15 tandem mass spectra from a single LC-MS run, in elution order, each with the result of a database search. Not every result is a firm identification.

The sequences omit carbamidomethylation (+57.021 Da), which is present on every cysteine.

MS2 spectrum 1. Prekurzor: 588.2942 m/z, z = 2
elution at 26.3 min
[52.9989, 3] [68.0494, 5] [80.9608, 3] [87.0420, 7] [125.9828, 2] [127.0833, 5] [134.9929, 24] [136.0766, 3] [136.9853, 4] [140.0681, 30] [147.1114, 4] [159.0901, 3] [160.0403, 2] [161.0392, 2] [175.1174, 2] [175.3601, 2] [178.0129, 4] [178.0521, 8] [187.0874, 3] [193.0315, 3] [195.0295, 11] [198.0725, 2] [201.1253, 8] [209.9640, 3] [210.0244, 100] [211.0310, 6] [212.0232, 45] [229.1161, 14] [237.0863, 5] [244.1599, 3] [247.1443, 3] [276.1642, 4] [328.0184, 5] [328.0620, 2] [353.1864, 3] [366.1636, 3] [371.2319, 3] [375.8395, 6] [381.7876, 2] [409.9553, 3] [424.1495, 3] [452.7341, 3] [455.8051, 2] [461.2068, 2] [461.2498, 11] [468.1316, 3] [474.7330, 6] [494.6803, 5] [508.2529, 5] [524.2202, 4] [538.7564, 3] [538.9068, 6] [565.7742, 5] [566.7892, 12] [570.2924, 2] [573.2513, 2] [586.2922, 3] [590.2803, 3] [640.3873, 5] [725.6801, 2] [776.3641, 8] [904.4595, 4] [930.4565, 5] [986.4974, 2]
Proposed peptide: VEK[+43.0058]WEQGTR (confidence 0.25); alternatively [+43.0058]-VEKWEQGTR (confidence 0.15); alternatively something else (confidence 0.60)
The site of the modification is ambiguous.
Marked peaks, taking the likeliest candidate:
| m/z | ion |
|---|---|
| 159.0901 | Imm-W |
| 175.1174 | y(1) |
| 201.1253 | a(2) |
| 229.1161 | b(2) |
| 276.1642 | y(2) |
| 461.2498 | y(4) |
| 538.7564 | y(8)++ |
| 573.2513 | y(5)-NH3 |
| 586.2922 | b(4) |
| 590.2803 | y(5) |
| 776.3641 | y(6) |

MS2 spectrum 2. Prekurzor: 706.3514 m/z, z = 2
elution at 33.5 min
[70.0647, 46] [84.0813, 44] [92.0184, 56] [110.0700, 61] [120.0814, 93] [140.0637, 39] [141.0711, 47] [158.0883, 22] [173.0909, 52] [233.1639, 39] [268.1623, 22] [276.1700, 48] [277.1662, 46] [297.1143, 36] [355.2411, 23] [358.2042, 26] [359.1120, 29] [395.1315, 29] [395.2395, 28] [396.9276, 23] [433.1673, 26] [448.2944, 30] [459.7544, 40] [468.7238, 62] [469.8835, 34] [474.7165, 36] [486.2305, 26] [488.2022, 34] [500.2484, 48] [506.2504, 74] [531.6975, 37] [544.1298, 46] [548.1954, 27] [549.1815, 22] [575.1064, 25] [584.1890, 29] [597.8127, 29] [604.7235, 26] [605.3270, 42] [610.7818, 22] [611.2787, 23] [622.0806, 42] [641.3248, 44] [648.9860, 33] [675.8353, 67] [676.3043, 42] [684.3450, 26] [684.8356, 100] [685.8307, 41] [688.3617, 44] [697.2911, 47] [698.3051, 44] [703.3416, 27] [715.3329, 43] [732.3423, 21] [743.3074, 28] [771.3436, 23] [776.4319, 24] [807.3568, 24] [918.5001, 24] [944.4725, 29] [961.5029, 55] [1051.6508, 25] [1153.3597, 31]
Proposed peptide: unidentified

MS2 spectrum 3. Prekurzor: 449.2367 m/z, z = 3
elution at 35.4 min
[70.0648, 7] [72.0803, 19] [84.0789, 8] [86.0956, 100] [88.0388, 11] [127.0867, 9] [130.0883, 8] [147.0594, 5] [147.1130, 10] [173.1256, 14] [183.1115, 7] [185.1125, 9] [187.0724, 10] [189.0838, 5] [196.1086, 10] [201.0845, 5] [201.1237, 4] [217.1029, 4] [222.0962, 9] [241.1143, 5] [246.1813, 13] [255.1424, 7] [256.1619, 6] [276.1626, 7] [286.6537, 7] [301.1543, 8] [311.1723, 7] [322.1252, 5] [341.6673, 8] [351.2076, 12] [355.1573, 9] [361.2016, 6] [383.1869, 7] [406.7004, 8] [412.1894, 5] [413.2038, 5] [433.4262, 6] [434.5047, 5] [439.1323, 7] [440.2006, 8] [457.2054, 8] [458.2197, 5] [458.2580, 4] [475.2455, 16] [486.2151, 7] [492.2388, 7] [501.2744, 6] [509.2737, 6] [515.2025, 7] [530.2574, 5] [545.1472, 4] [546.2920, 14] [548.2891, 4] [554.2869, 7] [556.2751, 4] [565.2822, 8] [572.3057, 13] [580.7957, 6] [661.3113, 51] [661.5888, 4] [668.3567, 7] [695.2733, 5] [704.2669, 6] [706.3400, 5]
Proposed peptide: VTK[+43.0058]EALDANDVK (confidence 0.80); alternatively [+43.0058]-VTKEALDANDVK (confidence 0.05); alternatively something else (confidence 0.15)
The site of the modification is ambiguous.
Marked peaks, taking the likeliest candidate:
| m/z | ion |
|---|---|
| 72.0803 | Imm-V |
| 86.0956 | Imm-L/I |
| 88.0388 | Imm-D |
| 130.0883 | y(1)-NH3 |
| 147.1130 | y(1) |
| 173.1256 | a(2) |
| 183.1115 | b(2)-H2O |
| 187.0724 | int(DA) |
| 201.1237 | b(2) |
| 246.1813 | y(2) |
| 286.6537 | b(5)++ |
| 361.2016 | y(3) |
| 458.2197 | y(4)-NH3 |
| 475.2455 | y(4) |
| 501.2744 | b(4) |
| 546.2920 | y(5) |
| 554.2869 | b(5)-H2O |
| 572.3057 | b(5) |
| 661.3113 | y(6) |
| 668.3567 | b(6)-NH3 |

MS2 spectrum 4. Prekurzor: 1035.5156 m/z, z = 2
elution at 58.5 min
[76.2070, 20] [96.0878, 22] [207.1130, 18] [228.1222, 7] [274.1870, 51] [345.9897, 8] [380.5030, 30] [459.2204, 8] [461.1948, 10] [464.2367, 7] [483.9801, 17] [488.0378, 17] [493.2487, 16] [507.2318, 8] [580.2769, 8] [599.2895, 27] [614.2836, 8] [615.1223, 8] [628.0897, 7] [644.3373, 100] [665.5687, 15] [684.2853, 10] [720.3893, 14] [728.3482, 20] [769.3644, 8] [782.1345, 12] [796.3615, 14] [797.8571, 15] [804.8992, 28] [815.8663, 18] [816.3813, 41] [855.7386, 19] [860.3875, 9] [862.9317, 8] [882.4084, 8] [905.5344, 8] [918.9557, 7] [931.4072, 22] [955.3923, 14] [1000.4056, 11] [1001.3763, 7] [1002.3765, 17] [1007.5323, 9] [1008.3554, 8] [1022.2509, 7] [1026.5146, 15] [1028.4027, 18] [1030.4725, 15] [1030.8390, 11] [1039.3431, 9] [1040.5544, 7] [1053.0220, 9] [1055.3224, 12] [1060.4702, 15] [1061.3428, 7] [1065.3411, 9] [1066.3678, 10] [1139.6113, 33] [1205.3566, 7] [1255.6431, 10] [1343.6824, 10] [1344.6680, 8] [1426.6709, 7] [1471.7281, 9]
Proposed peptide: YALNHQSILVN[+0.9840]GDPASDVR (confidence 0.90)
Marked peaks:
| m/z | ion |
|---|---|
| 207.1130 | a(2) |
| 274.1870 | y(2) |
| 459.2204 | y(4)-NH3 |
| 493.2487 | int(LNHQ) |
| 507.2318 | y(10)-NH3++ |
| 599.2895 | b(5) |
| 644.3373 | y(6) |
| 796.3615 | b(7)-H2O |
| 804.8992 | y(15)++ |
| 816.3813 | y(8) |
| 931.4072 | y(9) |
| 1026.5146 | p-H2O++ |
| 1030.4725 | y(10) |
| 1040.5544 | b(9) |
| 1139.6113 | b(10) |
| 1343.6824 | y(13) |
| 1426.6709 | b(13) |
| 1471.7281 | y(14) |

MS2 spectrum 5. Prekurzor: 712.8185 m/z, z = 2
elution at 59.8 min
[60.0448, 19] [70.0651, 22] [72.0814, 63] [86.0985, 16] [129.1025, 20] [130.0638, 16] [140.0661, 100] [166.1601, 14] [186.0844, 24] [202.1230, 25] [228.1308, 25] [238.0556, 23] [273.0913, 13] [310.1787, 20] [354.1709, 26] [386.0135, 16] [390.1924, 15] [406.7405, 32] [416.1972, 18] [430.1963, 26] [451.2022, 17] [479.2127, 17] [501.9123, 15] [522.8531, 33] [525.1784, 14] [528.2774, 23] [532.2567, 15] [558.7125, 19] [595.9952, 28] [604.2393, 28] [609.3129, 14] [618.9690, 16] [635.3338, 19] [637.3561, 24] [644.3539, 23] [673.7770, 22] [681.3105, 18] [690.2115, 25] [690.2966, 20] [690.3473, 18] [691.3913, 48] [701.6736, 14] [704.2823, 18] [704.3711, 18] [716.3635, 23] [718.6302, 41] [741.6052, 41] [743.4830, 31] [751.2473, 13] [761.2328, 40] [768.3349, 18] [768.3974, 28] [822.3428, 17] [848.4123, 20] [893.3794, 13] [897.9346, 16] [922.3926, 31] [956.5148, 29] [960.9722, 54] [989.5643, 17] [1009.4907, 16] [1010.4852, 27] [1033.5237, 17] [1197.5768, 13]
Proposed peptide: none found

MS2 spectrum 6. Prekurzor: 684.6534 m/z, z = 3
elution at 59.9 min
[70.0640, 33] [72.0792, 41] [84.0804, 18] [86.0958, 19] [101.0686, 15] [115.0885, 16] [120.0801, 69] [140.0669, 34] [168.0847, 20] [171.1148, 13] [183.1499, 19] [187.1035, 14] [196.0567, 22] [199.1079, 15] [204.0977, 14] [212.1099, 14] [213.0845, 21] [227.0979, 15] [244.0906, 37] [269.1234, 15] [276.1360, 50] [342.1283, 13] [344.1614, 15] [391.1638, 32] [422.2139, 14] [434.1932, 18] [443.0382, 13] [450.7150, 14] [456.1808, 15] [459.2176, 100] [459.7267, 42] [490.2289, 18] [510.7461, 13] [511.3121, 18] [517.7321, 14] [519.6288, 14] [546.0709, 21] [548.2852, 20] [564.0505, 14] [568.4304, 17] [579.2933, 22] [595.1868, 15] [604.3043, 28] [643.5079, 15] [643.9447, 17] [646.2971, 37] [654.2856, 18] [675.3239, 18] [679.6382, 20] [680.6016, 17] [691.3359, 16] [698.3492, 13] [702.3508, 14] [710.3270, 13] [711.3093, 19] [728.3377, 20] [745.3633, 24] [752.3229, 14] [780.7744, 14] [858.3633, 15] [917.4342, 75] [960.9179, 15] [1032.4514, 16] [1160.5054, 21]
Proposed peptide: K[+43.0058]NTQMVFQDPESSLNDR (confidence 0.35); alternatively something else (confidence 0.65)
Marked peaks:
| m/z | ion |
|---|---|
| 70.0640 | Imm-P |
| 72.0792 | Imm-V |
| 86.0958 | Imm-L/I |
| 120.0801 | Imm-F |
| 269.1234 | b(2)-NH3 |
| 342.1283 | int(DPE) |
| 450.7150 | y(8)-NH3++ |
| 459.2176 | y(8)++ |
| 490.2289 | int(VFQD) |
| 510.7461 | b(8)++ |
| 604.3043 | y(5) |
| 646.2971 | b(5) |
| 654.2856 | y(11)++ |
| 691.3359 | y(6) |
| 728.3377 | b(6)-NH3 |
| 745.3633 | b(6) |
| 917.4342 | y(8) |
| 1032.4514 | y(9) |
| 1160.5054 | y(10) |

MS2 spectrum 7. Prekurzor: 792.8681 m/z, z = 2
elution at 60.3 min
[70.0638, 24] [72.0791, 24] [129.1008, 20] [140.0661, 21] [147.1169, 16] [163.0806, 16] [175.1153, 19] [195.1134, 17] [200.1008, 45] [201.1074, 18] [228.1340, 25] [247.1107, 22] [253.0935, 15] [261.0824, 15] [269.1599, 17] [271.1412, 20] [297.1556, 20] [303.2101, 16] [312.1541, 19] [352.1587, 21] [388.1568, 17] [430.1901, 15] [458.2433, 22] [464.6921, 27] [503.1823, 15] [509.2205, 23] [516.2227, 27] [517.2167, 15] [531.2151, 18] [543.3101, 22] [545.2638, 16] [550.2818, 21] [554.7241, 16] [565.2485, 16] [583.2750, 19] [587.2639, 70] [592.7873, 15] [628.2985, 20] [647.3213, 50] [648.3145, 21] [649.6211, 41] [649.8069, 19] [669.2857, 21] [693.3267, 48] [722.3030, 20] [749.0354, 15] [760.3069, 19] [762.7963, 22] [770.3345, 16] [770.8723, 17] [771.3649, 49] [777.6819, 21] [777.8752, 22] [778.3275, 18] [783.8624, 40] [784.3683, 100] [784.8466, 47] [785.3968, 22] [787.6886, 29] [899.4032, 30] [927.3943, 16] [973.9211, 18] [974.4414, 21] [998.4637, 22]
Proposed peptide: [+43.0058]-GVAMNAVDHPFGGGGR (confidence 0.40); alternatively something else (confidence 0.60)
Marked peaks:
| m/z | ion |
|---|---|
| 70.0638 | Imm-P |
| 72.0791 | Imm-V |
| 200.1008 | b(2) |
| 271.1412 | b(3) |
| 352.1587 | int(VDH) |
| 516.2227 | b(5) |
| 550.2818 | y(6) |
| 583.2750 | y(12)-H2O++ |
| 587.2639 | b(6) |
| 647.3213 | y(7) |
| 693.3267 | y(14)++ |
| 783.8624 | p-H2O++ |
| 784.3683 | p-NH3++ |
| 899.4032 | y(9) |
| 998.4637 | y(10) |

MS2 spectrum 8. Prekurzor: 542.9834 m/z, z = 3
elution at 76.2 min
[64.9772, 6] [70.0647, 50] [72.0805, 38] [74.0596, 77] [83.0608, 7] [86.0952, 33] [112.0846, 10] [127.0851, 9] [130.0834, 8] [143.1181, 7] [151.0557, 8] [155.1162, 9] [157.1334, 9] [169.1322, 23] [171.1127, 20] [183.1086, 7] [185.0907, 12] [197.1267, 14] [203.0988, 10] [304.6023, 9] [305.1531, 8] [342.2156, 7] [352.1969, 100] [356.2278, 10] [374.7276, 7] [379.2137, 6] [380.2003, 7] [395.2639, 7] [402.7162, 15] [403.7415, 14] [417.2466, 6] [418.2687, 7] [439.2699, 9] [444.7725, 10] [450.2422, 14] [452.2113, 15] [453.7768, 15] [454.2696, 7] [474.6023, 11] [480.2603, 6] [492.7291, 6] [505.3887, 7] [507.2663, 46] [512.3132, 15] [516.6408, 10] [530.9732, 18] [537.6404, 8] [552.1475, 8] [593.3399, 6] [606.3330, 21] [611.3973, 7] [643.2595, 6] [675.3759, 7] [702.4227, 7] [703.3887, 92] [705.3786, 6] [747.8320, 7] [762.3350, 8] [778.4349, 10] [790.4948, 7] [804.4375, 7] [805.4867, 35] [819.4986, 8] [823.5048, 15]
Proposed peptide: VAIK[+43.0058]GPLTTPVGAGFR (confidence 0.75); alternatively something else (confidence 0.25)
Marked peaks:
| m/z | ion |
|---|---|
| 70.0647 | Imm-P |
| 72.0805 | Imm-V |
| 74.0596 | Imm-T |
| 86.0952 | Imm-L/I |
| 143.1181 | a(2) |
| 169.1322 | int(PV-CO) |
| 171.1127 | b(2) |
| 197.1267 | int(PV) |
| 342.2156 | int(IK[+43.0058]G) |
| 352.1969 | y(7)++ |
| 356.2278 | int(AIK[+43.0058]) |
| 379.2137 | y(3) |
| 402.7162 | y(8)++ |
| 403.7415 | b(8)-NH3++ |
| 450.2422 | y(4) |
| 453.7768 | b(9)-H2O++ |
| 454.2696 | b(9)-NH3++ |
| 507.2663 | y(5) |
| 512.3132 | b(5) |
| 606.3330 | y(6) |
| 703.3887 | y(7) |
| 804.4375 | y(8) |
| 805.4867 | b(8)-H2O |
| 823.5048 | b(8) |

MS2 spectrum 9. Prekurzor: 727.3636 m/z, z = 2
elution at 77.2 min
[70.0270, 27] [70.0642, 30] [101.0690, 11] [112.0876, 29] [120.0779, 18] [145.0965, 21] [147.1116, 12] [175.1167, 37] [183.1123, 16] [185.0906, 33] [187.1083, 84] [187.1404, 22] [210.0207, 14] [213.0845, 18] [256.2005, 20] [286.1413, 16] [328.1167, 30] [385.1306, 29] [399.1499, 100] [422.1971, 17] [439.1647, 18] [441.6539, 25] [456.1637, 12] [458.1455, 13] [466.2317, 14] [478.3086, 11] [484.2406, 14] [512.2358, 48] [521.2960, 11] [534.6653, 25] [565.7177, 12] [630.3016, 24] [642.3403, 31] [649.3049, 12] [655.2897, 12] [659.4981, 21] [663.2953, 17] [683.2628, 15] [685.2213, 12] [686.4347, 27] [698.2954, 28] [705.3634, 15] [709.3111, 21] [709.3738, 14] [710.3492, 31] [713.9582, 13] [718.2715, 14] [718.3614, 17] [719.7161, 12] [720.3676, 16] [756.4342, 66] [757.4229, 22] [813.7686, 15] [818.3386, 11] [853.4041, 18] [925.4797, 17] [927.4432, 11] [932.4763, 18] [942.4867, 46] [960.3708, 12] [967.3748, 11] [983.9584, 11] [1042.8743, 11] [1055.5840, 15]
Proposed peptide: PDDALGEPLEEIR (confidence 0.99)
Marked peaks:
| m/z | ion |
|---|---|
| 70.0642 | Imm-P |
| 112.0876 | Imm-R-NH3 |
| 175.1167 | y(1) |
| 185.0906 | a(2) |
| 213.0845 | b(2) |
| 328.1167 | b(3) |
| 399.1499 | b(4) |
| 484.2406 | a(5) |
| 512.2358 | b(5) |
| 642.3403 | y(5)-NH3 |
| 698.2954 | b(7) |
| 718.3614 | p-H2O++ |
| 756.4342 | y(6) |
| 925.4797 | y(8)-NH3 |
| 942.4867 | y(8) |
| 1055.5840 | y(9) |

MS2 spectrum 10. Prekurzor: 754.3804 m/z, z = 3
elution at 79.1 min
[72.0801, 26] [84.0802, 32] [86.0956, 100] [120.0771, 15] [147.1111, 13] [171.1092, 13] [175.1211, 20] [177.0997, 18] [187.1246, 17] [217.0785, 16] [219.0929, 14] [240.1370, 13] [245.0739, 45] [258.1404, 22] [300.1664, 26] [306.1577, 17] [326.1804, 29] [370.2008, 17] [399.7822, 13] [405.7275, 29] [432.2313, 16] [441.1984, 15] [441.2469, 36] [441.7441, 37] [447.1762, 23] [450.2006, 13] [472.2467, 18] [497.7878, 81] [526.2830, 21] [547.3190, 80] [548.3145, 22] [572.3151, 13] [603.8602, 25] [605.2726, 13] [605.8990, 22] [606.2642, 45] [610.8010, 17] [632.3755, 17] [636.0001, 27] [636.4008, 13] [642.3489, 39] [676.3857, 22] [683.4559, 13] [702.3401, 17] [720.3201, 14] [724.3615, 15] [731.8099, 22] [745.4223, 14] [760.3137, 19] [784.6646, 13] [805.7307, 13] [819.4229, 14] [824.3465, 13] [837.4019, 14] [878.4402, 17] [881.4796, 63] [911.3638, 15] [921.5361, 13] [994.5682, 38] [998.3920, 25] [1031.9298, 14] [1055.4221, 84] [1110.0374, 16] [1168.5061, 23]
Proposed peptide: [+43.0058]-ATKQVAPAALVLGSSSMGNEMR (confidence 0.80); alternatively something else (confidence 0.20)
Marked peaks:
| m/z | ion |
|---|---|
| 72.0801 | Imm-V |
| 84.0802 | Imm-K-NH3 |
| 86.0956 | Imm-L/I |
| 175.1211 | y(1) |
| 306.1577 | y(2) |
| 326.1804 | b(3)-H2O |
| 405.7275 | b(8)++ |
| 441.2469 | b(9)++ |
| 441.7441 | b(9)++ isotope |
| 447.1762 | y(8)-H2O++ |
| 472.2467 | b(4) |
| 497.7878 | b(10)++ |
| 547.3190 | b(11)++ |
| 603.8602 | b(12)++ |
| 606.2642 | y(5) |
| 632.3755 | b(13)++ |
| 642.3489 | b(6) |
| 819.4229 | b(17)-H2O++ |
| 824.3465 | y(7) |
| 837.4019 | y(17)-NH3++ |
| 881.4796 | b(9) |
| 911.3638 | y(8) |
| 994.5682 | b(10) |
| 998.3920 | y(9) |
| 1055.4221 | y(10) |
| 1168.5061 | y(11) |

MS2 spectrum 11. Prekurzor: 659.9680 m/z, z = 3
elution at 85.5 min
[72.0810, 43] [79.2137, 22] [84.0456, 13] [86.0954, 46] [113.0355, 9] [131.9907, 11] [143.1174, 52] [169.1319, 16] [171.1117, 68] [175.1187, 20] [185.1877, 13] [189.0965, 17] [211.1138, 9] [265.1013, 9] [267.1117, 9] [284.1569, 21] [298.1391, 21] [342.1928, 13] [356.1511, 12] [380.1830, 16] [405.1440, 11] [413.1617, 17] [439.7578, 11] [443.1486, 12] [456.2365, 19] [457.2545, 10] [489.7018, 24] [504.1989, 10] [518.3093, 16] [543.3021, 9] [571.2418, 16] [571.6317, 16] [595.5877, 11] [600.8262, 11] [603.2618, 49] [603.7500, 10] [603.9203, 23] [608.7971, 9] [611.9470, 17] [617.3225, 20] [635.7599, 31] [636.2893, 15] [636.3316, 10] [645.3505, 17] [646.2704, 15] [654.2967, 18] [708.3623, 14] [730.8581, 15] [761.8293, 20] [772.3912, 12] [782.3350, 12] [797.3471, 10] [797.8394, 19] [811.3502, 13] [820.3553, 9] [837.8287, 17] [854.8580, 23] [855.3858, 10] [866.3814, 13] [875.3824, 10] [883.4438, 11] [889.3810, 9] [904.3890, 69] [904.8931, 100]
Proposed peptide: not identified

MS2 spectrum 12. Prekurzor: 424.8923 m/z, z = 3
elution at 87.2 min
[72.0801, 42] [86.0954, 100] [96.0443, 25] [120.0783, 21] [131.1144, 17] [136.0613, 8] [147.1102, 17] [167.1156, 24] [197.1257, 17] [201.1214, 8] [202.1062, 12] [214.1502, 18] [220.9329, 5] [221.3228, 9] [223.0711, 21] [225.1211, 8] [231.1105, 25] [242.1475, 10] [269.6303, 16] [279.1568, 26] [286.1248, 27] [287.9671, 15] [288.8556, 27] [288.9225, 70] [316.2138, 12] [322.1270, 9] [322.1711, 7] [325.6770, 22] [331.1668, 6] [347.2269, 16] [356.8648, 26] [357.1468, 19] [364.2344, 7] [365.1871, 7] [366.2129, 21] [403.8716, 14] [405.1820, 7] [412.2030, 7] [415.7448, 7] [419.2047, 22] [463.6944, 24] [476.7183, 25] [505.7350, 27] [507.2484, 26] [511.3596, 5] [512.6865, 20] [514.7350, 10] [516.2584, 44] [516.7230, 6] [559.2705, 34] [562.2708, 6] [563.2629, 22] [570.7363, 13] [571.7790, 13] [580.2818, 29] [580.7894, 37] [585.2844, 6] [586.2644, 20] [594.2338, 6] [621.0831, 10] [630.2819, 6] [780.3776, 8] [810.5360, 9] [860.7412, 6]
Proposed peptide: not identified

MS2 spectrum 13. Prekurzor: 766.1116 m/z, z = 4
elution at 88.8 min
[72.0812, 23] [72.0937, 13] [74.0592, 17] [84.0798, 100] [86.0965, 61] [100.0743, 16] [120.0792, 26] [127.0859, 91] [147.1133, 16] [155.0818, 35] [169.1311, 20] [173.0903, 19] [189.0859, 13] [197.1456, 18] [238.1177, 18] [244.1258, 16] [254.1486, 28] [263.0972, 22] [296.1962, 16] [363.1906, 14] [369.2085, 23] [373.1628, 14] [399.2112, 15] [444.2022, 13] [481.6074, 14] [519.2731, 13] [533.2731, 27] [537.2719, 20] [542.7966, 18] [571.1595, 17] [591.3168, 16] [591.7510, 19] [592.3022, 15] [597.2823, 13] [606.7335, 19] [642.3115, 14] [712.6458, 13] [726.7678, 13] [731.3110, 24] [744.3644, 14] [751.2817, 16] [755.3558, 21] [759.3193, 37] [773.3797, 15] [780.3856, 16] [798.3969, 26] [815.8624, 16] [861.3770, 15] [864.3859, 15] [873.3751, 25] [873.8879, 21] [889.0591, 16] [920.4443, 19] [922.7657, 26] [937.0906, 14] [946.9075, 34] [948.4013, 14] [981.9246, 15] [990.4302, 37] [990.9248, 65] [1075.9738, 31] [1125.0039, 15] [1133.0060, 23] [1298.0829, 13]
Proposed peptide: GPVTAAETAIK[+43.0058]SFDIGYDGEDHHIMSEK (confidence 0.40); alternatively something else (confidence 0.60)
Marked peaks:
| m/z | ion |
|---|---|
| 72.0812 | Imm-V |
| 74.0592 | y(1)++ |
| 84.0798 | Imm-K-NH3 |
| 86.0965 | Imm-L/I |
| 120.0792 | Imm-F |
| 127.0859 | a(2) |
| 147.1133 | y(1) |
| 155.0818 | b(2) |
| 173.0903 | y(3)-H2O++ |
| 254.1486 | b(3) |
| 363.1906 | y(3) |
| 533.2731 | b(11)-NH3++ |
| 744.3644 | y(6) |
| 755.3558 | y(19)+++ |
| 759.3193 | y(13)++ |
| 780.3856 | b(9)-H2O |
| 798.3969 | b(9) |
| 815.8624 | y(14)++ |
| 864.3859 | y(15)-H2O++ |
| 873.3751 | y(15)++ |
| 946.9075 | y(16)++ |
| 981.9246 | y(17)-NH3++ |
| 990.4302 | y(17)++ |
| 990.9248 | y(17)++ isotope |
| 1075.9738 | y(18)++ |

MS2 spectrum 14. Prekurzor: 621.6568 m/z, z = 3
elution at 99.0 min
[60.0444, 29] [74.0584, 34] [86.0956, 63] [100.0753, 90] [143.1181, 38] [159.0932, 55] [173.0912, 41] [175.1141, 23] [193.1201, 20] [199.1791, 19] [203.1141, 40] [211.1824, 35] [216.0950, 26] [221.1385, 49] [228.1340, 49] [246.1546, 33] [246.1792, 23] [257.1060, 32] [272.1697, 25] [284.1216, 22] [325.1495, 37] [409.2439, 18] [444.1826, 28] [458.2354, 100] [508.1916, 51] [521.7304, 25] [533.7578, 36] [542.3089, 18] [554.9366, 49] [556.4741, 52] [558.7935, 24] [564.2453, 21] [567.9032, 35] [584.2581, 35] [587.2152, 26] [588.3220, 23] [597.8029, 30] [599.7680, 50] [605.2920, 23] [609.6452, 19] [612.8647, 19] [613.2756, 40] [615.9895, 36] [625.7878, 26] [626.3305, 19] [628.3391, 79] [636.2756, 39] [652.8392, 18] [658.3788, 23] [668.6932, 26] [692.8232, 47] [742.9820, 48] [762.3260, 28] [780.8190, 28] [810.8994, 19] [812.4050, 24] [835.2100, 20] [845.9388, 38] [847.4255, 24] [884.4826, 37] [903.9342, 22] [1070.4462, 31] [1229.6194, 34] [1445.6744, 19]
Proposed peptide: ATSEAVELLEAVGIPDAR and a sodium ion in place of a proton (+21.982 Da), position not fixed by the fragments (confidence 0.30); alternatively something else (confidence 0.70)
Marked peaks:
| m/z | ion |
|---|---|
| 60.0444 | Imm-S |
| 74.0584 | Imm-T |
| 86.0956 | Imm-L/I |
| 173.0912 | b(2) |
| 246.1546 | y(2) |
| 458.2354 | y(4) |
| 628.3391 | y(6) |
| 652.8392 | y(12)++ |
| 845.9388 | y(16)++ |

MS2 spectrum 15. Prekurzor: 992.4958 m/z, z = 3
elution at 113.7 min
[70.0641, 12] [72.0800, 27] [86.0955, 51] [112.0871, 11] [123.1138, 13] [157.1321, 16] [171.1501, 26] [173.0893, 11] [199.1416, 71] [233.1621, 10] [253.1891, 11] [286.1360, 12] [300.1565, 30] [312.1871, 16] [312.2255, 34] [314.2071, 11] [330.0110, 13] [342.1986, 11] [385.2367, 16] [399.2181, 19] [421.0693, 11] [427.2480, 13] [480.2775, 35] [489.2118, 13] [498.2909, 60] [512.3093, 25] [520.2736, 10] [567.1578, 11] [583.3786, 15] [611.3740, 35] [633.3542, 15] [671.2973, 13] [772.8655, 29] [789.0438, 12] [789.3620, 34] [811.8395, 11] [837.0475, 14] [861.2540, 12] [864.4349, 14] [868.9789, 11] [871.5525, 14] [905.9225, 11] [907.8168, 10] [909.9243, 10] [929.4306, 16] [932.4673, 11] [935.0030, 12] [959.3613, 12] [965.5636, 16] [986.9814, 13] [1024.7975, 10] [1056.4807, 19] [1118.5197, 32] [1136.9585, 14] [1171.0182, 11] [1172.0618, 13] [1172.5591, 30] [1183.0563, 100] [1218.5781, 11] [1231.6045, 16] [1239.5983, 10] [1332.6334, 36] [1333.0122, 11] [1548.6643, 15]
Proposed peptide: VVIADLPGVADDELDVTLDADESALELR and a sodium ion in place of a proton (+21.982 Da), position not fixed by the fragments (confidence 0.40); alternatively something else (confidence 0.60)
Marked peaks:
| m/z | ion |
|---|---|
| 70.0641 | Imm-P |
| 72.0800 | Imm-V |
| 86.0955 | Imm-L/I |
| 112.0871 | Imm-R-NH3 |
| 171.1501 | a(2) |
| 199.1416 | b(2) |
| 300.1565 | int(IAD) |
| 312.2255 | b(3) |
| 314.2071 | int(VTL) |
| 480.2775 | b(5)-H2O |
| 498.2909 | b(5) |
| 512.3093 | y(4)-H2O |
| 583.3786 | a(6) |
| 611.3740 | b(6) |
| 905.9225 | y(16)++ |
| 932.4673 | y(8) |
| 1056.4807 | y(19)++ |
| 1118.5197 | y(10) |
| 1183.0563 | y(22)++ |
| 1231.6045 | y(11) |
| 1239.5983 | y(23)++ |
| 1332.6334 | y(25)++ |

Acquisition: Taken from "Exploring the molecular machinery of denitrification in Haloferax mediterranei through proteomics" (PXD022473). Derived from Haloferax mediterranei ATCC 33500. Enzyme: trypsin. These are CID spectra.